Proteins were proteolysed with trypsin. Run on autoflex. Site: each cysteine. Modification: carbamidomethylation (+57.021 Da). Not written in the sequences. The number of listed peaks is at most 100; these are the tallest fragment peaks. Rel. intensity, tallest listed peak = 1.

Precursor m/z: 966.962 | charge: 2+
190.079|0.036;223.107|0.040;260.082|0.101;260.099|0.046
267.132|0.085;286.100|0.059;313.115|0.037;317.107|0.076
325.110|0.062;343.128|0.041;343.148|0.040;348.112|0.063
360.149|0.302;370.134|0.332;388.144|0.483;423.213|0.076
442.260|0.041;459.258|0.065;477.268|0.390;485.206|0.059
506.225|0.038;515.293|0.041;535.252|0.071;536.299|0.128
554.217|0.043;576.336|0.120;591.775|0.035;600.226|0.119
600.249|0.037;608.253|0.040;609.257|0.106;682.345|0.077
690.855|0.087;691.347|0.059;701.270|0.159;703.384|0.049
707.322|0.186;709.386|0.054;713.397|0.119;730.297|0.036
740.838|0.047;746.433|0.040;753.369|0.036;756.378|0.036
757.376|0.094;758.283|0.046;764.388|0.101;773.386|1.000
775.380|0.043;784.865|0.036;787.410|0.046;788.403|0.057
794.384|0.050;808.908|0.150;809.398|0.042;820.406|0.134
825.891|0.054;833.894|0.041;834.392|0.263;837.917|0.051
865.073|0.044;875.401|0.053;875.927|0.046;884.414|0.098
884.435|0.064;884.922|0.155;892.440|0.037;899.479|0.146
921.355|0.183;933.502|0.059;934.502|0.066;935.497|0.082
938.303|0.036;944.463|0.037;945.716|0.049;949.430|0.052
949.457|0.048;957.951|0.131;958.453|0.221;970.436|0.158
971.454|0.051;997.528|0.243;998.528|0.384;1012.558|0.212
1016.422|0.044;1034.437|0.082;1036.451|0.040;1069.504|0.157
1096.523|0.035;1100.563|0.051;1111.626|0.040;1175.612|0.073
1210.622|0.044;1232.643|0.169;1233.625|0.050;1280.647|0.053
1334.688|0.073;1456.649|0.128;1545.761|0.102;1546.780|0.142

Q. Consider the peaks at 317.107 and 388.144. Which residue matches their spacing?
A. The observed gap, 71.037, agrees with the residue mass of alanine (A), 71.037.

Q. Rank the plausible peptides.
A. GSDGAPDTGYLWHVPLTF (prob. 99%)

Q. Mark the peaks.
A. 260.082 -> b3, 267.132 -> y2, 317.107 -> b4, 360.149 -> a5, 370.134 -> b5-H2O, 388.144 -> b5, 423.213 -> int WHV, 459.258 -> y4-H2O, 477.268 -> y4, 576.336 -> y5, 600.226 -> b7, 701.270 -> b8, 713.397 -> y6, 730.297 -> a9, 758.283 -> b9, 764.388 -> y13-H2O++, 773.386 -> y13++, 808.908 -> y14++, 833.894 -> b16++, 875.401 -> b17-H2O++, 884.414 -> b17++, 884.922 -> b17++ iso1, 899.479 -> y7, 921.355 -> b10, 957.951 -> precursor-H2O++, 958.453 -> precursor-NH3++, 1012.558 -> y8, 1016.422 -> b11-H2O, 1034.437 -> b11, 1175.612 -> y9, 1232.643 -> y10, 1456.649 -> b14, 1545.761 -> y13

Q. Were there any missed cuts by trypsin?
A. Missed cleavages: none.

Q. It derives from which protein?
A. Endoplasmic reticulum aminopeptidase 1 (ERAP1, Q9NZ08), residues 552 to 569.